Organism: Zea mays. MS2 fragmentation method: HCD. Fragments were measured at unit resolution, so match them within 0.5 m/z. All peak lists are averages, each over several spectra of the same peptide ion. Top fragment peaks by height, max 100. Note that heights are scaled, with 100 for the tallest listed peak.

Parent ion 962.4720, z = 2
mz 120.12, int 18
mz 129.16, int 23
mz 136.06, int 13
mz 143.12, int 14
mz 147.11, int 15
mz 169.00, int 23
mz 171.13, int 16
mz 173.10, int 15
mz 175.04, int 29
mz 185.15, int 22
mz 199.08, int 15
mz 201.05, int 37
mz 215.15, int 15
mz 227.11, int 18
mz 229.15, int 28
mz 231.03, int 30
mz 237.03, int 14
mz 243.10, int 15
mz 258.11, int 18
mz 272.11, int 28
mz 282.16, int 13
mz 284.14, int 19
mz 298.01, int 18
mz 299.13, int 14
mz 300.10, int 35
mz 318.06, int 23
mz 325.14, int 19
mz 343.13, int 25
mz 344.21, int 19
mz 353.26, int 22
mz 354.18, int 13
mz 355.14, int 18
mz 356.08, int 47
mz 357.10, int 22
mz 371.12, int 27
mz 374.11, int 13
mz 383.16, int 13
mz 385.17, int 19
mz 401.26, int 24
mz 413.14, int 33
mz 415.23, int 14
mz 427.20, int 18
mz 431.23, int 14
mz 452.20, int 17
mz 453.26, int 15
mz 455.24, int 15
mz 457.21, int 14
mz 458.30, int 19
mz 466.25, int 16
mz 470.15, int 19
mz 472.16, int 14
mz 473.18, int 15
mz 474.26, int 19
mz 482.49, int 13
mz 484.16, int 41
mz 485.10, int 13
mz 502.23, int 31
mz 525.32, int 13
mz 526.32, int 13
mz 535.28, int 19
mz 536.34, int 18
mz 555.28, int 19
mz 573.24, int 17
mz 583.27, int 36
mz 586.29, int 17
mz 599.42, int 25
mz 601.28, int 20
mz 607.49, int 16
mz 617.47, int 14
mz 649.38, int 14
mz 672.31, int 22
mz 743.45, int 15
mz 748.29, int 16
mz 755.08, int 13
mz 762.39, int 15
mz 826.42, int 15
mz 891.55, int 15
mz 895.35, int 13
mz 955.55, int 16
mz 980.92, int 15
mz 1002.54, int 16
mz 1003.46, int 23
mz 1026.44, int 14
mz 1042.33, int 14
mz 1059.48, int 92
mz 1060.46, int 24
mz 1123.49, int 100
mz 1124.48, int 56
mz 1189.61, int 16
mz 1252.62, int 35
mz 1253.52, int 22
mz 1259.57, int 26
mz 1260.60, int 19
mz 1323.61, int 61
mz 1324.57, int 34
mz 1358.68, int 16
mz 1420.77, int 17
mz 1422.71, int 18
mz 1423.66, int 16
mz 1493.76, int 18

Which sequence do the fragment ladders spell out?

The precursor ion (m/z 962.4720, charge 2+) has a neutral mass of 1922.929 Da.

Reading from the C-terminal end, the y series starts at water plus a proton (19.018):
y1 147.11: +128.09 = K/Q
y? 452.20: +305.09 = an unassigned stretch
y? 599.42: +147.22 = F
y? 826.42: +227.00 = a gap that could be A + R, or K/Q + V, or L/I + N
y? 955.55: +129.13 = E
y? 1026.44: +70.89 = A
y? 1123.49: +97.05 = P
y? 1252.62: +129.13 = E
y? 1323.61: +70.99 = A
y? 1422.71: +99.10 = V
y? 1493.76: +71.05 = A
Subtract the last y ion from the whole peptide (MH+): 430.18 = an unassigned stretch

b series, read from the N-terminus, beginning at a proton (1.007):
b2 231.03: +230.02 = a gap that could be D + D, or E + T, or M + V
b3 318.06: +87.03 = S
b4 431.23: +113.17 = L/I
b5 502.23: +71.00 = A
b6 601.28: +99.05 = V
b7 672.31: +71.03 = A

What the steps support is [230.02]SLAVAEPAE[227.00]F[305.09](K/Q); they leave the rest open. Any L could be I.

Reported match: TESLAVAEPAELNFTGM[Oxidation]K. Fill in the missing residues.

- TE: calculated 230.090, observed 230.02
- LN: calculated 227.127, observed 227.00
- TGM[Oxidation]: calculated 305.105, observed 305.09
The peptide's calculated mass is 1922.930 Da.

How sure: confident, 99%
Ion assignments: F immonium 120.12, y1 147.11, b2 231.03, b3-H2O 300.10, b3 318.06, b4-H2O 413.14, b4 431.23, y4 452.20, a5 474.26, b5-H2O 484.16, b5-H2O 13C 485.10, b5 502.23, a6 573.24, b6-H2O 583.27, y5 599.42, b6 601.28, b7 672.31, y7 826.42, y8 955.55, y9 1026.44, y10 1123.49, y10 13C 1124.48, y11 1252.62, y11 13C 1253.52, y12 1323.61, y12 13C 1324.57, y13 1422.71, y13 13C 1423.66, y14 1493.76